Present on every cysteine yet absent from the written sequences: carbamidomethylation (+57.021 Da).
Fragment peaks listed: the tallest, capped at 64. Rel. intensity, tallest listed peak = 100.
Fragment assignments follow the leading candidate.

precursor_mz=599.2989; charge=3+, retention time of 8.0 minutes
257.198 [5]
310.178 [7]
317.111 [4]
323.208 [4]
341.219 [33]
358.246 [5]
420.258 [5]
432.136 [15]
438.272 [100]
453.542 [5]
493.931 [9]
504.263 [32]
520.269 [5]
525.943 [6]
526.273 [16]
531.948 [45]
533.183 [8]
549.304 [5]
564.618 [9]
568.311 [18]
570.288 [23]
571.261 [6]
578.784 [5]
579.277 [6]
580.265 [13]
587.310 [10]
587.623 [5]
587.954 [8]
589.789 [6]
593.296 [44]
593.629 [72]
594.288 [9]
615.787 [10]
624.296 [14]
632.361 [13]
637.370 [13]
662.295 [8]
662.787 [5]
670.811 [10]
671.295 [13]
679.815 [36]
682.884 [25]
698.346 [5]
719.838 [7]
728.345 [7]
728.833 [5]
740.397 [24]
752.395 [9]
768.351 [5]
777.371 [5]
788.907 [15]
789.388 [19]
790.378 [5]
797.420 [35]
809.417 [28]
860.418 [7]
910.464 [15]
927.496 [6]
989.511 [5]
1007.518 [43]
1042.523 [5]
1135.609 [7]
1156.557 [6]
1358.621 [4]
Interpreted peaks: y3 at 341.219; y4 at 438.272; y6 at 637.370; y7 at 752.395; y8 at 809.417; y9 at 910.464; y10 at 1007.518; y10++ at 504.263; y11 at 1135.609; y11++ at 568.311; y12++ at 632.361; y13++ at 682.884; y14++ at 740.397; y14+++ at 493.931; y15++ at 797.420; y15+++ at 531.948; y16+++ at 570.288; b3 at 317.111; b4 at 432.136; b5 at 533.183; b7 at 789.388; b11++ at 580.265; b12++ at 615.787; b13 at 1358.621; b13++ at 679.815; b14++ at 728.345; y3-H2O at 323.208; y4-H2O at 420.258; y5-NH3 at 549.304; y10-H2O at 989.511; y15-NH3++ at 788.907; b11-H2O++ at 571.261; b13-H2O++ at 670.811; b13-NH3++ at 671.295; b14-NH3++ at 719.838; b15-NH3++ at 768.351; precursor-H2O+++ at 593.296; precursor-NH3+++ at 593.629; internal-KK at 257.198; internal-TKK at 358.246
Peptide matches:
  SDNDTKKPTGDAQPPPK 99%
Modified residues: none
Formula: C75H122N22O29
Theoretical neutral mass: 1794.8748 Da
Precursor error: +0.0 ppm
Share of listed intensity explained: 82%
Bonds covered: 14 of 16
Measured neutral mass: 1794.875 Da
Order not shown by the fragments: P15-K17

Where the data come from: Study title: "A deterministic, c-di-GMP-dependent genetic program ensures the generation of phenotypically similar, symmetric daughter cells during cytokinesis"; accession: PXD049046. Sample source (organism): Myxococcus xanthus. Protease for the digest: trypsin. Spectra were recorded on Orbitrap Exploris 480 using HCD fragmentation.